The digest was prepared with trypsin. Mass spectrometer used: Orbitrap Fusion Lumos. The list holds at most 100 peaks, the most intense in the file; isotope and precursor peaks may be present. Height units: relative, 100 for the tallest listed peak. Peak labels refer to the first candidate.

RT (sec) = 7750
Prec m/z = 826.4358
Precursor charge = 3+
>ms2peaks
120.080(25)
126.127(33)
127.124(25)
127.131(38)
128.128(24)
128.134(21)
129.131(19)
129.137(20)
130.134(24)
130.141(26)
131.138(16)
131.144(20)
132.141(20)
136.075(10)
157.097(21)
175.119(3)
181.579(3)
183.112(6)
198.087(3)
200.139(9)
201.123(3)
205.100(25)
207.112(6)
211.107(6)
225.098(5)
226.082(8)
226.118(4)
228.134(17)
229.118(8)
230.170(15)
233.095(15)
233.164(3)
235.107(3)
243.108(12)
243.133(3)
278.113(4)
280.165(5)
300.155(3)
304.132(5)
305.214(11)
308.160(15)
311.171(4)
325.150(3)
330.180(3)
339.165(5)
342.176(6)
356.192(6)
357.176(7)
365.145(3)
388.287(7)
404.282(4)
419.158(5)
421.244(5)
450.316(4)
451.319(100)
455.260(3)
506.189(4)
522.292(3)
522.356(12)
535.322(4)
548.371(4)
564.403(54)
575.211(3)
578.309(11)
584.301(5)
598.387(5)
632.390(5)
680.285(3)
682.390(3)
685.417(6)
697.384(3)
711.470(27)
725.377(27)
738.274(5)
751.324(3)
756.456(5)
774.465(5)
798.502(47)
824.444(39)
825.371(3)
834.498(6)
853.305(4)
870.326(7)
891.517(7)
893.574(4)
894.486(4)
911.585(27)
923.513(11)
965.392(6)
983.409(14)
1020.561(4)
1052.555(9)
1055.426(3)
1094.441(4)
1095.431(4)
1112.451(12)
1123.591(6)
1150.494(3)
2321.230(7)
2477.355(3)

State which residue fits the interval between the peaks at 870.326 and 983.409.
It works out to 113.083, which fits leucine or isoleucine (L/I) (residue mass 113.084).

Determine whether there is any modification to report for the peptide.
Yes, the peptide bears a TMTpro tag on K19.

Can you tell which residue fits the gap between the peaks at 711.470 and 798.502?
The difference is 87.032, which corresponds to serine (S), residue mass 87.032.

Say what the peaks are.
{"451.32": "y1", "564.40": "y2", "711.47": "y3", "798.50": "y4", "911.59": "y5", "233.10": "b2", "304.13": "b3", "419.16": "b4", "506.19": "b5", "870.33": "b8", "983.41": "b9", "1112.45": "b10", "893.57": "y5-H2O", "575.21": "b6-H2O", "738.27": "b7-H2O", "853.31": "b8-NH3", "965.39": "b9-H2O", "1094.44": "b10-H2O", "1095.43": "b10-NH3", "205.10": "a2", "183.11": "int LS-H2O", "200.14": "int NL-CO", "201.12": "int LS", "207.11": "int SF-CO", "211.11": "int EV-H2O", "228.13": "int NL", "229.12": "int EV", "235.11": "int SF", "243.11": "int QN", "243.13": "int LE", "278.11": "int YN", "339.17": "int NLE-H2O", "342.18": "int VQN", "356.19": "int QNI", "357.18": "int NLE", "365.15": "int SYN", "455.26": "int VQNI", "120.08": "immonium F", "136.08": "immonium Y", "305.21": "whole tag", "126.13": "reporter ion", "127.12": "reporter ion", "127.13": "reporter ion", "128.13": "reporter ion", "128.13": "reporter ion", "129.13": "reporter ion", "129.14": "reporter ion", "130.13": "reporter ion", "130.14": "reporter ion", "131.14": "reporter ion", "131.14": "reporter ion", "132.14": "reporter ion"}

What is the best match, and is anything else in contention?
- TMADSSYNLEVQNILSFLK(tmtpro), 0.99

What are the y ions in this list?
y1, y2, y3, y4 and y5.

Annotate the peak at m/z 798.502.
m/z: 798.502 | Ion: y4 | Description: the last 4 residues (SFLK), charge 1+

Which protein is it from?
Fermitin family homolog 2 (Fermt2, Q8CIB5), residues 479 to 497.